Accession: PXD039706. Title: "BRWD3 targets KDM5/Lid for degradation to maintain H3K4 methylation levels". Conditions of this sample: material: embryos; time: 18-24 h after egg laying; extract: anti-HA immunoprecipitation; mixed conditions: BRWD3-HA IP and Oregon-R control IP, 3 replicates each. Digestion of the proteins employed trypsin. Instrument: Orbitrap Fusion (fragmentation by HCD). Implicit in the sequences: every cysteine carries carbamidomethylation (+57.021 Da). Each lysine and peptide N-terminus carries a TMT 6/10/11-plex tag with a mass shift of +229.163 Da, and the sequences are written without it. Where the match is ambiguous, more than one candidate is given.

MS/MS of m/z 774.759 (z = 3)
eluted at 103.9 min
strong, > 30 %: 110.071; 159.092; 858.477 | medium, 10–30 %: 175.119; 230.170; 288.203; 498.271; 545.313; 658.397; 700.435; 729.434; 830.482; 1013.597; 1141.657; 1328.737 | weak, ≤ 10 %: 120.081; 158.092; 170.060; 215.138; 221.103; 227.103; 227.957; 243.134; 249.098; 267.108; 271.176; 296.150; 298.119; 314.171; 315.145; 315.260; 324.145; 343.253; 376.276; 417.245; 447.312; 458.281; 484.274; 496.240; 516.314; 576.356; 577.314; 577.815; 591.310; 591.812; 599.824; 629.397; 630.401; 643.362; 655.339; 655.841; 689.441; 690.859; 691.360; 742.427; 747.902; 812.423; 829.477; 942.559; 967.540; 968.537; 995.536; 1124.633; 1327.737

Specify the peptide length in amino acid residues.
A total of 18 residues.

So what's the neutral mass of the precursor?
The m/z less the proton mass (1.00728), all multiplied by 3, is 2321.255 Da.

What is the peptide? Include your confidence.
{"IDSLAEHWQALEALVELR": 0.99}

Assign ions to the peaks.
mz,ion
110.071,immonium H
858.477,b6
159.092,immonium W
729.434,b5
498.271,b7++
1013.597,y9
658.397,b4
288.203,y2
1328.737,y11 M+1
175.119,y1
1141.657,y10
830.482,a6
700.435,y6
545.313,b3
230.170,whole tag
1327.737,y11
829.477,y7
655.841,b9++ M+1
458.281,b2
942.559,y8
1124.633,y10-NH3
655.339,b9++
691.360,b10++ M+1
995.536,b7
630.401,a4
314.171,int. LAE
690.859,b10++
267.108,int. EH
343.253,b1
591.310,b8++
215.138,int. LE-CO
968.537,a7 M+1
296.150,int. HW-CO
243.134,int. LE
967.540,a7
271.176,y2-NH3
516.314,y4
324.145,int. HW
158.092,y1-NH3
315.145,int. WQ
249.098,int. EH-H2O
315.260,a1
629.397,y5
417.245,y3

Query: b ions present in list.
b1, b2, b3, b4, b5, b6, b7, b8, b9 and b10.

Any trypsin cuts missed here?
None.

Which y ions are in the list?
y1, y2, y3, y4, y5, y6, y7, y8, y9, y10 and y11.

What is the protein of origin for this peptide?
Karst, isoform E (kst, A8JNJ6), residues 737 to 754.